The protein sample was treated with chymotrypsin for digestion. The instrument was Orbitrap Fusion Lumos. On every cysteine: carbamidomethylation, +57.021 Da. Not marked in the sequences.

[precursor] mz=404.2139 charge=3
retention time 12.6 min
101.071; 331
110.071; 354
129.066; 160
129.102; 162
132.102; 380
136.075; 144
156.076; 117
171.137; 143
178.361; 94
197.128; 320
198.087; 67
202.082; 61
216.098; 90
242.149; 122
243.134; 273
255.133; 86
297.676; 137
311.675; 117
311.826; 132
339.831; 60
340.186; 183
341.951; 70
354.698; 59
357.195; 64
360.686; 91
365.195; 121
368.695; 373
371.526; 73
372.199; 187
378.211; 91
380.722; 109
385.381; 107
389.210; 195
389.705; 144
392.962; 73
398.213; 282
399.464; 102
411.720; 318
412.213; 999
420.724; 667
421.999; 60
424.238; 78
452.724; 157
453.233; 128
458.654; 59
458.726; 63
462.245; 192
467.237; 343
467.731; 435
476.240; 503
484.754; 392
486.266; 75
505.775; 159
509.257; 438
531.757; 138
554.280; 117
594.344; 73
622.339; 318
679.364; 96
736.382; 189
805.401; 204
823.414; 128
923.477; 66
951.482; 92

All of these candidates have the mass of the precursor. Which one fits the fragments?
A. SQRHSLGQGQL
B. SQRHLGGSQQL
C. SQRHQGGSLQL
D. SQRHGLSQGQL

SQRHLGGSQQL, choice B.

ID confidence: confident, 99%
Marked peaks:
mz,ion
101.071,imm Q
110.071,imm H
132.102,y1
198.087,b2-H2O
202.082,internal GGS
216.098,b2
242.149,y2-H2O
243.134,y2-NH3
255.133,b4++
311.675,b5++
340.186,b6++
365.195,internal HLGG
368.695,b7++
372.199,b3
398.213,precursor-H2O+++
412.213,b8++
467.237,b9-H2O++
467.731,b9-NH3++
476.240,b9++
509.257,b4
531.757,b10-NH3++
594.344,a5
622.339,b5
679.364,b6
736.382,b7
805.401,b8-H2O
823.414,b8
923.477,a9
951.482,b9